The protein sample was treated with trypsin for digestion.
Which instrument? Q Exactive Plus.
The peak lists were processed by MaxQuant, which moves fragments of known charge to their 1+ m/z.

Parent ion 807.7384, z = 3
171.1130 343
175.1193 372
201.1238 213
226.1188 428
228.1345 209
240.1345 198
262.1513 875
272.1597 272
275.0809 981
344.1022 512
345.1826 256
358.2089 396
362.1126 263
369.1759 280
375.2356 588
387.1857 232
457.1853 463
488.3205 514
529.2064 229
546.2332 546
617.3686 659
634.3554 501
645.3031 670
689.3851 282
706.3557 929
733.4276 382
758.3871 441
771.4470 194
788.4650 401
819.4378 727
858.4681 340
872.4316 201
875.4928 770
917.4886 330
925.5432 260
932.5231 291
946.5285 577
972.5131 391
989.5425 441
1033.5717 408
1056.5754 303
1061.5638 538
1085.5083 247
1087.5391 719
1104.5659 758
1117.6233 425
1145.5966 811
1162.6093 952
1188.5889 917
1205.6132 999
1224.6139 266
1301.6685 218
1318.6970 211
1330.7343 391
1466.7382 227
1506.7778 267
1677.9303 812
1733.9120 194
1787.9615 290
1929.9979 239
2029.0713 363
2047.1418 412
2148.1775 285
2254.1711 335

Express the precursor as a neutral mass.
2420.193 Da, the result of (m/z minus 1.00728) times 3.

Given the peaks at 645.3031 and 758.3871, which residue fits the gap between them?
Difference 113.0840, in line with leucine or isoleucine (L/I) (residue mass 113.0841).

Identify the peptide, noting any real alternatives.
  NC(cam)SLAVLNSGSLTDNSK(carb)ELLSR (0.90)

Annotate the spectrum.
[(175.1193, "y1"), (262.1513, "y2"), (375.2356, "y3"), (488.3205, "y4"), (617.3686, "y5"), (788.4650, "y6"), (875.4928, "y7"), (989.5425, "y8"), (1104.5659, "y9"), (1205.6132, "y10"), (1318.6970, "y11"), (275.0809, "b2"), (362.1126, "b3"), (546.2332, "b5"), (645.3031, "b6"), (758.3871, "b7"), (872.4316, "b8"), (358.2089, "y3-NH3"), (858.4681, "y7-NH3"), (972.5131, "y8-NH3"), (1087.5391, "y9-NH3"), (1188.5889, "y10-NH3"), (1301.6685, "y11-NH3"), (1929.9979, "y18-NH3"), (344.1022, "b3-H2O"), (457.1853, "b4-H2O"), (529.2064, "b5-NH3"), (1085.5083, "b11-H2O"), (171.1130, "AV internal"), (201.1238, "SL internal"), (228.1345, "LN internal"), (272.1597, "SLA internal")]

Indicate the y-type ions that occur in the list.
y1, y2, y3, y4, y5, y6, y7, y8, y9, y10 and y11.

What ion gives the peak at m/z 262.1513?
At m/z 262.1513 the ion is y2, which denotes the last 2 residues (SR), charge 1+.